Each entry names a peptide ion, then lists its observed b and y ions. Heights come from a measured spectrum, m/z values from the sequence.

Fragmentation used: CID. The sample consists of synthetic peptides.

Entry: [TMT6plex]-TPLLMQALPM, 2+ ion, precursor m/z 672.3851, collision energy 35
247.111	46	y2
331.218	1	b1
360.195	2	y3
541.355	5	b3
559.291	9	y5
654.439	14	b4
690.331	1	y6
785.479	3	b5
913.538	2	b6
984.575	6	b7
1013.552	1	y9
1097.659	100	b8

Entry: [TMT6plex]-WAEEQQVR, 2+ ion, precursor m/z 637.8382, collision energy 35
274.187	3	y2
402.246	6	y3
416.250	46	b1
487.287	35	b2
530.305	79	y4
616.329	100	b3
659.347	57	y5
745.372	91	b4
788.390	29	y6
859.427	84	y7
873.430	31	b5
1001.489	46	b6
1100.557	39	b7

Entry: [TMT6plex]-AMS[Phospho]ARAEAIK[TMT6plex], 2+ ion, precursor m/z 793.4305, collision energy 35
301.207	8	b1
376.276	59	y1
432.248	6	b2
449.214	6	b6^2+
458.793	2	y6^2+
489.360	18	y2
494.311	6	y7^2+
513.736	5	b7^2+
549.254	2	b8^2+
560.397	44	y3
577.810	5	y8^2+
599.246	3	b3
605.796	37	b9^2+
643.331	3	y9^2+
670.283	6	b4
689.440	30	y4
760.477	100	y5
826.384	11	b5
897.422	7	b6
916.578	12	y6
987.615	61	y7
1026.464	26	b7
1097.501	6	b8
1154.613	8	y8
1210.585	31	b9
1285.654	4	y9

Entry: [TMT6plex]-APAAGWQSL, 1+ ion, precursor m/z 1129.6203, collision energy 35
398.260	2	b2
469.297	11	b3
533.272	1	y4
540.334	15	b4
597.356	16	b5
661.330	3	y6
783.435	32	b6
829.420	100	y8
911.494	56	b7
998.526	36	b8

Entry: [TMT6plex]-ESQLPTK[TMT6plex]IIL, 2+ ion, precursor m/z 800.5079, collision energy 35
358.270	2	y3
359.213	8	b1
446.245	9	b2
457.318	4	y6^2+
513.860	2	y7^2+
574.303	19	b3
621.877	32	b7^2+
678.419	92	b8^2+
687.387	56	b4
715.528	7	y4
734.961	100	b9^2+
784.440	6	b5
816.576	2	y5
885.488	2	b6
913.628	34	y6
1026.712	8	y7
1154.771	7	y8
1241.803	2	y9
1242.746	2	b7
1355.830	1	b8

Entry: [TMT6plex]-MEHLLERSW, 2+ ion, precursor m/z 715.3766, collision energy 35
292.129	3	y2
345.682	1	y5^2+
361.211	20	b1
370.702	16	b4^2+
402.224	6	y6^2+
427.244	7	b5^2+
448.230	40	y3
490.253	61	b2
491.765	31	b6^2+
569.816	100	b7^2+
577.273	16	y4
613.332	51	b8^2+
627.312	61	b3
690.357	31	y5
740.396	37	b4
803.441	27	y6
853.480	36	b5
940.500	69	y7
982.523	45	b6
1069.542	33	y8
1225.656	2	b8

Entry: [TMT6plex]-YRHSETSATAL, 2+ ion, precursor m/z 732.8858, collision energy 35
393.234	1	b1
451.738	10	b5^2+
502.262	4	b6^2+
536.773	11	y10^2+
545.778	13	b7^2+
549.335	6	b2
563.304	6	y6
581.296	42	b8^2+
631.820	88	b9^2+
667.339	100	b10^2+
686.394	5	b3
773.426	2	b4
902.468	6	b5
916.437	4	y9
1003.516	1	b6
1072.538	4	y10
1090.548	1	b7
1161.585	7	b8
1262.633	1	b9

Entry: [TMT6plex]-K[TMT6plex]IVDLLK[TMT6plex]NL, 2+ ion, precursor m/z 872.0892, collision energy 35
415.289	1	y5^2+
457.807	17	b4^2+
514.349	4	b5^2+
570.891	2	b6^2+
587.428	22	b1
603.403	14	y3
700.512	11	b2
716.487	12	y4
749.520	59	b7^2+
799.581	10	b3
806.542	100	b8^2+
829.571	66	y5
914.608	76	b4
944.598	9	y6
1027.692	8	b5
1043.666	11	y7
1140.776	9	b6
1156.750	18	y8

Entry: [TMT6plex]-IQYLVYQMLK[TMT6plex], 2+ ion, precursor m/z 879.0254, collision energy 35
343.254	29	b1
376.276	44	y1
471.313	43	b2
489.360	34	y2
620.400	41	y3
634.376	53	b3
747.460	94	b4
748.459	60	y4
846.529	99	b5
911.522	100	y5
1009.592	38	b6
1010.591	78	y6
1123.675	45	y7
1137.651	38	b7
1268.691	30	b8
1286.738	41	y8
1381.775	26	b9
1414.797	58	y9

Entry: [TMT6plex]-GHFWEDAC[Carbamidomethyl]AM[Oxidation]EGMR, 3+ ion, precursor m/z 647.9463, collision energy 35
286.163	4	b3^2+
287.192	2	b1
306.159	4	y2
355.652	4	y6^2+
363.181	16	y3
379.203	36	b4^2+
424.251	27	b2
435.667	14	y7^2+
443.724	84	b5^2+
471.186	5	y8^2+
492.223	23	y4
501.238	100	b6^2+
528.699	7	y9^2+
536.756	88	b7^2+
571.319	62	b3
593.220	7	y10^2+
616.771	55	b8^2+
639.259	86	y5
652.290	5	b9^2+
686.260	11	y11^2+
710.296	45	y6
725.808	18	b10^2+
757.398	18	b4
759.794	9	y12^2+
790.329	20	b11^2+
818.840	18	b12^2+
828.324	4	y13^2+
870.327	54	y7
884.360	16	b13^2+
886.441	16	b5
941.364	27	y8
1001.468	7	b6
1056.391	25	y9
1072.505	9	b7
1185.433	12	y10
1232.536	4	b8

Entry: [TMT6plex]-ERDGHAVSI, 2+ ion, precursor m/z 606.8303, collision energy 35
219.134	2	y2
359.213	4	b1
389.239	1	y4
412.714	16	b5^2+
448.233	52	b6^2+
497.767	100	b7^2+
515.314	5	b2
526.298	6	y5
541.283	43	b8^2+
583.320	19	y6
630.341	29	b3
687.362	4	b4
698.347	1	y7
824.421	4	b5
854.448	5	y8
895.458	3	b6
994.527	2	b7